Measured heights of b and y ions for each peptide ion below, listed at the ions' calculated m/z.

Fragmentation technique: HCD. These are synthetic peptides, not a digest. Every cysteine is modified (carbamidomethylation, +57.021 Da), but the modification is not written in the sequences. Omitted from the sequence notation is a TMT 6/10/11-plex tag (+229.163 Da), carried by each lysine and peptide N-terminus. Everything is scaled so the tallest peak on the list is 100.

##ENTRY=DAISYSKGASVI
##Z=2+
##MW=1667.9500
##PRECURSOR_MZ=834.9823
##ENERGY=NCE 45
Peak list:
1. '345.197','100' [b1]
2. '416.234','86' [b2]
3. '529.318','40' [b3]
4. '616.350','33' [b4]
5. '779.414','10' [b5]
6. '640.866','9' [b8(2+)]
7. '866.446','7' [b6]
8. '231.170','6' [y2]
9. '612.355','5' [b7(2+)]
10. '676.385','5' [b9(2+)]
11. '389.239','4' [y4]
12. '662.887','4' [y11(2+)]
13. '719.901','4' [b10(2+)]
14. '803.519','4' [y6]
15. '890.551','4' [y7]
16. '1140.646','2' [y9]
17. '1053.614','1' [y8]

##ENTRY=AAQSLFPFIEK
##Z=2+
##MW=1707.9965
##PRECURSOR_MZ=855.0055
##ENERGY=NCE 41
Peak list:
1. '587.335','100' [b4]
2. '700.419','68' [b5]
3. '500.303','66' [b3]
4. '862.524','63' [y5]
5. '301.207','59' [b1]
6. '376.276','55' [y1]
7. '372.244','51' [b2]
8. '847.488','40' [b6]
9. '505.318','37' [y2]
10. '618.402','22' [y3]
11. '1009.592','13' [y6]
12. '765.471','9' [y4]
13. '1091.609','5' [b8]
14. '1209.708','3' [y8]
15. '1122.676','2' [y7]
16. '944.540','1' [b7]
17. '1204.693','1' [b9]

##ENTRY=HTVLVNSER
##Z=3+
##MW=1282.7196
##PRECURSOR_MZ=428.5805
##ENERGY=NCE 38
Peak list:
1. '505.237','100' [y4]
2. '468.277','92' [b2]
3. '604.305','83' [y5]
4. '367.229','76' [b1]
5. '175.119','64' [y1]
6. '567.345','64' [b3]
7. '717.389','63' [y6]
8. '234.642','30' [b2(2+)]
9. '391.194','24' [y3]
10. '184.118','22' [b1(2+)]
11. '680.429','20' [b4]
12. '284.176','17' [b3(2+)]
13. '304.162','7' [y2]
14. '816.457','4' [y7]
15. '340.718','3' [b4(2+)]